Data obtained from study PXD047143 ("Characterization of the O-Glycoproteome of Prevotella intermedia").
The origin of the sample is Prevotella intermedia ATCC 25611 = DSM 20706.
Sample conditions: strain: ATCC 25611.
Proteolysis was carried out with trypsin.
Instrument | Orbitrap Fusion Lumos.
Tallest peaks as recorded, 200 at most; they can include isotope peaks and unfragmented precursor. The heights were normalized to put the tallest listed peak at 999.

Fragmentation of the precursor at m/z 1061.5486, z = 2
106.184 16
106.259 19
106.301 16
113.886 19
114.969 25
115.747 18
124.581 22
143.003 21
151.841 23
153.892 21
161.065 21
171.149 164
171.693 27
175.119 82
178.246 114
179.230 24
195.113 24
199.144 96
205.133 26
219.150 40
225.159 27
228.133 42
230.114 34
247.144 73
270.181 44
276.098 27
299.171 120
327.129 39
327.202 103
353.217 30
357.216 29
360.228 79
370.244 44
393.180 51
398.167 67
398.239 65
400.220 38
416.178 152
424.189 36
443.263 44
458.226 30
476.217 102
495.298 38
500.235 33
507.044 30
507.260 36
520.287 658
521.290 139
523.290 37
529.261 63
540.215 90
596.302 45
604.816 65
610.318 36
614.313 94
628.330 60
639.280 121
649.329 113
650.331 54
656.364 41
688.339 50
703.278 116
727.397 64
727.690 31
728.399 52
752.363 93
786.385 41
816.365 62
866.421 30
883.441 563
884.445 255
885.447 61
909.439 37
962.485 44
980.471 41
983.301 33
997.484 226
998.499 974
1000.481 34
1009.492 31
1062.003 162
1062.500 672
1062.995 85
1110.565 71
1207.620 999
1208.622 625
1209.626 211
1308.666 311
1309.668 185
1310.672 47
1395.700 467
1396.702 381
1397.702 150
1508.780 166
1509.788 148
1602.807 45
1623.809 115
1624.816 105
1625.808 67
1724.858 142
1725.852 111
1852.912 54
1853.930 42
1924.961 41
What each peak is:
1207.620: y10
520.287: y4
1208.622: y10 isotope
883.441: y7
1395.700: y12
1396.702: y12 isotope
1308.666: y11
884.445: y7 isotope
997.484: y8
1209.626: y10 2nd isotope
1309.668: y11 isotope
1508.780: y13
171.149: a2
1397.702: y12 2nd isotope
1509.788: y13 isotope
1724.858: y15
521.290: y4 isotope
299.171: VAGA internal
1623.809: y14
649.329: y5
1725.852: y15 isotope
1624.816: y14 isotope
327.202: b4
199.144: b2
614.313: b7
175.119: y1
1110.565: y9
1625.808: y14 2nd isotope
398.239: b5
727.397: b8
885.447: y7 2nd isotope
1852.912: y17
650.331: y5 isotope
728.399: b8 isotope
688.339: PINPHE internal
1310.672: y11 2nd isotope
596.302: b7-H2O
1602.807: b16
962.485: y18 2+
270.181: b3
370.244: a5
228.133: IN internal
1853.930: y17 isotope
786.385: y6
230.114: GAT internal
866.421: y7-NH3
Possible sequences:
  VVAGATDLSTPINPHEPFTR 99%
Elemental formula: C94H148N26O30 | Error: -1.3 ppm | Bonds covered: 16 of 19 | Order not fixed by the main ion series: P17-T19